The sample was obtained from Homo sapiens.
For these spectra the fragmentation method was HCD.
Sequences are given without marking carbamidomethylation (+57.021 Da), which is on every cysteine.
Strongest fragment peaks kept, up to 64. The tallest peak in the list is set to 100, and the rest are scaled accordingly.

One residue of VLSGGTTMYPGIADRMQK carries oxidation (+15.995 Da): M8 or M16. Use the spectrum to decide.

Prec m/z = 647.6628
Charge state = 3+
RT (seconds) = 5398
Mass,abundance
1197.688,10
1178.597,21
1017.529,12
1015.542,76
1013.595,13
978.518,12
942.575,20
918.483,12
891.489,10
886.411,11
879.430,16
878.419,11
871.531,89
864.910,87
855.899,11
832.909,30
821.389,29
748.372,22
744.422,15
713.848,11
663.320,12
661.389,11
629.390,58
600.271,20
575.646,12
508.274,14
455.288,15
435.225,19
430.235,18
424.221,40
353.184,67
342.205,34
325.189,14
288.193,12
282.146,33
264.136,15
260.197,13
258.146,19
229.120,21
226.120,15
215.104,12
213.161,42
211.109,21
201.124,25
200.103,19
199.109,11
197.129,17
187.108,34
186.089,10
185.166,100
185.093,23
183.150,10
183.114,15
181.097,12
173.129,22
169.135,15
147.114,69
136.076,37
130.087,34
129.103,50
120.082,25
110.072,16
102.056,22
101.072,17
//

Localization to M8 is in line with y6 at 748.372, y9 at 1015.542 and y10 at 1178.597; localization to M16 is not. The site turns out to be M8: VLSGGTTM[Oxidation]YPGIADRMQK.

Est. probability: 0.99
Peak assignments: 101.072 = imm(Q), 129.103 = y1-H2O, 130.087 = y1-NH3, 136.076 = imm(Y), 147.114 = y1, 185.166 = a2, 213.161 = b2, 258.146 = y2-NH3, 508.274 = y9++, 663.320 = y11++, 713.848 = y12++, 748.372 = y6, 821.389 = y15++, 832.909 = y16-CH4SO++, 855.899 = y16-H2O++, 864.910 = y16++, 918.483 = y8, 1015.542 = y9, 1178.597 = y10